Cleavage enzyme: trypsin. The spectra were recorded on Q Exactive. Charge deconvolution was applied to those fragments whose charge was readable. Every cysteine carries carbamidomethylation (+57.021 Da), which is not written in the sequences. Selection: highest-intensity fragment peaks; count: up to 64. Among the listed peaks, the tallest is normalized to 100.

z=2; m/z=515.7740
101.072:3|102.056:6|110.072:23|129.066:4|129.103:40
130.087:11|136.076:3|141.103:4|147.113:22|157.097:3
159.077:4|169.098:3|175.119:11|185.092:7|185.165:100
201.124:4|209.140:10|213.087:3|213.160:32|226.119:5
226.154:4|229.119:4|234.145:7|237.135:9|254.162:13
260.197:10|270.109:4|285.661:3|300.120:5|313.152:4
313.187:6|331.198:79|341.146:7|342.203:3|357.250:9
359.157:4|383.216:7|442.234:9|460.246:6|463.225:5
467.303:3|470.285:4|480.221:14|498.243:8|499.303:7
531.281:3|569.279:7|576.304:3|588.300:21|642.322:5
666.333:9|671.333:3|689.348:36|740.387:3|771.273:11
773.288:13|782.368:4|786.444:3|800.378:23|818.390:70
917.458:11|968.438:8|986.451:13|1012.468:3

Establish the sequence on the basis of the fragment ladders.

Taking the precursor at m/z 515.7740 with its charge of 2+, we get a neutral mass of 1029.533 Da.

For the y series, read from the C-terminus and start from water plus a proton (19.018):
y1 147.113: +128.095 = K
y2 234.145: +87.032 = S
y3 331.198: +97.053 = P
y4 460.246: +129.048 = E
y5 531.281: +71.035 = A
y6 588.300: +57.019 = G
y7 689.348: +101.048 = T
y8 818.390: +129.042 = E
y9 917.458: +99.068 = V
Delta (MH+ - last y): 113.08 = L/I

In the b series, reading runs from the N-terminus and begins at a proton (1.007):
b2 213.160: +212.153 = possibly L/I + V
b3 342.203: +129.043 = E

Answer: the peptide is LVETGAEPSK, with calculated mass 1029.534 Da. The ladders do not distinguish L from I.

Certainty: almost certain, 99%
Assignments: 101.072 is internal GA-CO, 102.056 is imm E, 129.066 is internal GA, 129.103 is y(1)-H2O, 130.087 is y(1)-NH3, 147.113 is y(1), 157.097 is internal PS-CO, 159.077 is internal TG, 185.092 is internal PS, 185.165 is a(2), 201.124 is internal VE-CO, 213.160 is b(2), 229.119 is internal VE, 234.145 is y(2), 313.187 is y(3)-H2O, 331.198 is y(3), 342.203 is b(3), 359.157 is internal ETGA, 442.234 is y(4)-H2O, 460.246 is y(4), 531.281 is y(5), 588.300 is y(6), 671.333 is y(7)-H2O, 689.348 is y(7), 800.378 is y(8)-H2O, 818.390 is y(8), 917.458 is y(9)